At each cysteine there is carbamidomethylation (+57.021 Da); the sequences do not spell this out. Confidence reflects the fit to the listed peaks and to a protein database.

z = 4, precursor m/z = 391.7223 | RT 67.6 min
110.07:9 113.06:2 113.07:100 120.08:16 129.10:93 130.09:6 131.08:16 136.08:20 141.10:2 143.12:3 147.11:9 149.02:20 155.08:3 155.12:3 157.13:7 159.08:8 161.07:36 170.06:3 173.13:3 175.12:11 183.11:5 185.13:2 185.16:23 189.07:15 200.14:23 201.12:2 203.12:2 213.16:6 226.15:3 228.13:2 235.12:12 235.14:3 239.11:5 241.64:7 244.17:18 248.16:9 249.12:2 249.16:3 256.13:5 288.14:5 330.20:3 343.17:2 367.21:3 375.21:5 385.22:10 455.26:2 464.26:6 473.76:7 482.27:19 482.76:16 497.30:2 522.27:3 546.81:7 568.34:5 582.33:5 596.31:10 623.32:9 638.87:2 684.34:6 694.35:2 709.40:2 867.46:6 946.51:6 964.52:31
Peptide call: GMVLAKPGTINPHTK (confidence 0.99)
Modified residues: none
Cleavages seen: 12 of 14
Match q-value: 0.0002
Neutral mass: 1562.860 Da
Stretches of unproven order: G1-M2, G8-T9
Ions assigned: 110.07: immonium H, 129.10: y1-H2O, 130.09: y1-NH3, 147.11: y1, 161.07: a2, 189.07: b2, 241.64: y4 2+, 248.16: y2, 256.13: internal PGT, 288.14: b3, 367.21: y3-H2O, 385.22: y3, 464.26: y4-H2O, 473.76: y9-H2O 2+, 482.27: y4, 482.76: y9 2+, 546.81: y10 2+, 582.33: y11 2+, 596.31: y5, 638.87: y12 2+, 709.40: y6, 867.46: y8, 946.51: y9-H2O, 964.52: y9

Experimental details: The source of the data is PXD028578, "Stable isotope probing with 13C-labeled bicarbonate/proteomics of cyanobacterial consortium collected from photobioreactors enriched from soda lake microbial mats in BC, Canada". The biological source of the sample is Phormidium sp. OSCR. Sample details: material: cell pellet; treatment: 13C-bicarbonate (2% 13C); setting: stirred photobioreactor, 16:8 h light:dark. For digestion, trypsin was used. For these measurements the instrument was Q Exactive and fragmentation was done by HCD.